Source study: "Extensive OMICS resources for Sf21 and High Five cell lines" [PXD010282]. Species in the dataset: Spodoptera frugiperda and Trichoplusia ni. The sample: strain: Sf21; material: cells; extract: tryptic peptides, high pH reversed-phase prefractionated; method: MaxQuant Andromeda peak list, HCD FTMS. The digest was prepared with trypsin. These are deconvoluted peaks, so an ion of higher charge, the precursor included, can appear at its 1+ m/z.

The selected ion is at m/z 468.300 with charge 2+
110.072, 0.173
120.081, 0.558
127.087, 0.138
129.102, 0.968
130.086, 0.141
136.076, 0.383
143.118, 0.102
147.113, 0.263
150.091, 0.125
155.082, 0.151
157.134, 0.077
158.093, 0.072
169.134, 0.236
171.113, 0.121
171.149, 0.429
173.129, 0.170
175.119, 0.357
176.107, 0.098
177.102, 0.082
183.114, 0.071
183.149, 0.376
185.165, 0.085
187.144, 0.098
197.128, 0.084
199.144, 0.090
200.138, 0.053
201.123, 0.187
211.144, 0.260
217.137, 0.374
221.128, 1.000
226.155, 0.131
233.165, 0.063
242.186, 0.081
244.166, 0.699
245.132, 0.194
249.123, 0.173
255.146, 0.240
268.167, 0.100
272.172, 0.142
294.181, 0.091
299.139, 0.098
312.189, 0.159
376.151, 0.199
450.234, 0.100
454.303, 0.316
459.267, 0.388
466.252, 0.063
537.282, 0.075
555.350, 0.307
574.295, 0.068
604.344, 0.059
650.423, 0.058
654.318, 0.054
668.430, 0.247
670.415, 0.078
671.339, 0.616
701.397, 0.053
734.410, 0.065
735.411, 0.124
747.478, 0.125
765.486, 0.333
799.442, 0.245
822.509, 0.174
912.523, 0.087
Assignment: LGPLTPLPK
Assignment confidence: 99%
Molecular formula: C45H78N10O11
Residues the ladder does not order: P6-L7
Fragment ions:
y1-H2O: 129.102
y1-NH3: 130.086
a2: 143.118
y1: 147.113
b2: 171.113
y2-H2O: 226.155
y2: 244.166
b3: 268.167
int(PLT-H2O): 294.181
int(PLT): 312.189
y4: 454.303
y5: 555.350
y6-H2O: 650.423
y6: 668.430
y7-H2O: 747.478
y7: 765.486
y8: 822.509